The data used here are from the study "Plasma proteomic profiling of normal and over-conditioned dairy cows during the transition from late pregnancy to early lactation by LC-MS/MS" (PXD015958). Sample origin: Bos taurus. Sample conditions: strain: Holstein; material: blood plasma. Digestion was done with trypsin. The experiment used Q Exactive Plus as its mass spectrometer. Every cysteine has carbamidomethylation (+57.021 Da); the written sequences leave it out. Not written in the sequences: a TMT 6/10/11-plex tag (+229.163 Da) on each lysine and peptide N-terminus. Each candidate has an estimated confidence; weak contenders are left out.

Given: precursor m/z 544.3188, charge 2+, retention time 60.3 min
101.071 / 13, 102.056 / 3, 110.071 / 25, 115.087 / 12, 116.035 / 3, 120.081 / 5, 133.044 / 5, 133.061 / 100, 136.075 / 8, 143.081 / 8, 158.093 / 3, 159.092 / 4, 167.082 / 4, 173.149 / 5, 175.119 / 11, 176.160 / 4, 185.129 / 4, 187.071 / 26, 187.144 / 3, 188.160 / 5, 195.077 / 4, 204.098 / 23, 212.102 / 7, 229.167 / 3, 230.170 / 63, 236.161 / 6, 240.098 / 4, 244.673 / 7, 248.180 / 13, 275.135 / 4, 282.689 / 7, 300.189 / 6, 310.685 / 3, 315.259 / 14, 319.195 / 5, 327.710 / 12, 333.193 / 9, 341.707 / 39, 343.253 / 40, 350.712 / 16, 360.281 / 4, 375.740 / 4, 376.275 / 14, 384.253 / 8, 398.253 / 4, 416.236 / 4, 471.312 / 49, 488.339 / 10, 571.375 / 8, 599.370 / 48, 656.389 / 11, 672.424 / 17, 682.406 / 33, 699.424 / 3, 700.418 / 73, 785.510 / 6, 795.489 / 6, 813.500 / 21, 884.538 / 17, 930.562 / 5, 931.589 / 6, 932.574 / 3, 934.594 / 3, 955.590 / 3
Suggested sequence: IQQTIAAN 0.99
Modified residues: only the fixed ones
Formula: C44[13C]4H83N12[15N]O15
Theoretical neutral mass: 1086.6236 Da
Precursor error: -0.5 ppm
Share of listed intensity explained: 66%
Protein: Trypsin (P00761)
Neutral mass: 1086.623 Da
Residues the ladder does not order: none
Interpreted peaks:
101.071 / 13 imm. Q, 102.056 / 3 ?, 110.071 / 25 ?, 115.087 / 12 int AA-CO, 116.035 / 3 y1-NH3, 120.081 / 5 ?, 133.044 / 5 ?, 133.061 / 100 y1, 136.075 / 8 ?, 143.081 / 8 int AA, 158.093 / 3 ?, 159.092 / 4 ?, 167.082 / 4 ?, 173.149 / 5 ?, 175.119 / 11 ?, 176.160 / 4 ?, 185.129 / 4 int IA, 187.071 / 26 y2-NH3, 187.144 / 3 ?, 188.160 / 5 ?, 195.077 / 4 ?, 204.098 / 23 y2, 212.102 / 7 ?, 229.167 / 3 ?, 230.170 / 63 intact tag, 236.161 / 6 ?, 240.098 / 4 ?, 244.673 / 7 ?, 248.180 / 13 ?, 275.135 / 4 y3, 282.689 / 7 ?, 300.189 / 6 ?, 310.685 / 3 ?, 315.259 / 14 a1, 319.195 / 5 ?, 327.710 / 12 ?, 333.193 / 9 ?, 341.707 / 39 ?, 343.253 / 40 b1, 350.712 / 16 ?, 360.281 / 4 ?, 375.740 / 4 ?, 376.275 / 14 ?, 384.253 / 8 ?, 398.253 / 4 ?, 416.236 / 4 ?, 471.312 / 49 b2, 488.339 / 10 ?, 571.375 / 8 a3, 599.370 / 48 b3, 656.389 / 11 ?, 672.424 / 17 a4, 682.406 / 33 b4-H2O, 699.424 / 3 ?, 700.418 / 73 b4, 785.510 / 6 a5, 795.489 / 6 b5-H2O, 813.500 / 21 b5, 884.538 / 17 b6, 930.562 / 5 ?, 931.589 / 6 ?, 932.574 / 3 ?, 934.594 / 3 ?, 955.590 / 3 ?